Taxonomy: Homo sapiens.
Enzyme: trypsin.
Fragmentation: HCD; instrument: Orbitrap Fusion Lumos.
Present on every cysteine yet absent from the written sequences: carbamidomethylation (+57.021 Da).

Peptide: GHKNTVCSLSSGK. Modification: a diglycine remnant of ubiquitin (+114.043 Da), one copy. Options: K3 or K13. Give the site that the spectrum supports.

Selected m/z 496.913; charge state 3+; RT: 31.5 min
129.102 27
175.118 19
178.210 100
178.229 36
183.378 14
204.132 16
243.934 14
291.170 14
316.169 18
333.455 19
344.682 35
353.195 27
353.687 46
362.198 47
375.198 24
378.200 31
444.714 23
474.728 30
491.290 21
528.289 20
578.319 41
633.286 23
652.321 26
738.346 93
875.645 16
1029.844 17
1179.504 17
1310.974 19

So it is K3: GHK[+114.0429]NTVCSLSSGK. Modification at K3 explains y4 at 378.200, y6 at 578.319 and y7 at 738.346; modification at K13 does not.

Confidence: 99%
Identified fragments: 129.102 [y1-H2O], 204.132 [y2], 291.170 [y3], 378.200 [y4], 491.290 [y5], 578.319 [y6], 652.321 [b5], 738.346 [y7]